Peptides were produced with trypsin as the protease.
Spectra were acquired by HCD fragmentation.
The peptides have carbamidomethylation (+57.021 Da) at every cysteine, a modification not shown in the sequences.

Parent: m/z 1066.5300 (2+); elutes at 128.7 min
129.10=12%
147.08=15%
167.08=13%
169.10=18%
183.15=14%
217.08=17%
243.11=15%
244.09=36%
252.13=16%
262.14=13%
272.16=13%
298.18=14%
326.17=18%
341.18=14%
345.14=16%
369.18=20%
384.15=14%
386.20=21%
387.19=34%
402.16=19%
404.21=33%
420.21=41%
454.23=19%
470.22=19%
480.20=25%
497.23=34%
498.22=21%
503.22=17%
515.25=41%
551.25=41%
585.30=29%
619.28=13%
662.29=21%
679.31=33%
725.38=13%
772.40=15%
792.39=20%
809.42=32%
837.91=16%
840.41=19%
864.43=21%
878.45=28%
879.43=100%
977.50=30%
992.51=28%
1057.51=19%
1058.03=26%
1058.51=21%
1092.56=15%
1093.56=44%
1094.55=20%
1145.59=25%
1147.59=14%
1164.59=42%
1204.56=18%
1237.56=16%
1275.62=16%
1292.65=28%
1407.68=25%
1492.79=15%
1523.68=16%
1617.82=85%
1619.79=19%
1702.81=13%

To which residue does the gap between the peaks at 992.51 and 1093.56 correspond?
Peak-to-peak difference 101.05; matches threonine (T), residue mass 101.05.

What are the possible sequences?
LGTDQPLDQATISLQMGTN[Deamidated]K (near certain, 99%)

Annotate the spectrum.
262.14 [y2], 420.21 [y4], 551.25 [y5], 679.31 [y6], 792.39 [y7], 879.43 [y8], 992.51 [y9], 1093.56 [y10], 1164.59 [y11], 1292.65 [y12], 1407.68 [y13], 1617.82 [y15], 809.42 [y15++], 272.16 [b3], 387.19 [b4], 515.25 [b5], 725.38 [b7], 840.41 [b8], 129.10 [y1-H2O], 662.29 [y6-NH3], 1147.59 [y11-NH3], 1275.62 [y12-NH3], 864.43 [y16-H2O++], 369.18 [b4-H2O], 497.23 [b5-H2O], 498.22 [b5-NH3], 1057.51 [precursor-H2O++], 1058.03 [precursor-NH3++], 217.08 [int TD], 244.09 [int DQ], 326.17 [int PLD], 345.14 [int TDQ], 402.16 [int GTDQ], 454.23 [int DQPL]

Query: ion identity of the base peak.
It is y8 at m/z 879.43: the last 8 residues (SLQMGTNK), charge 1+.

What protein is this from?
Calponin-1 (CNN1, P51911), residues 193 to 212.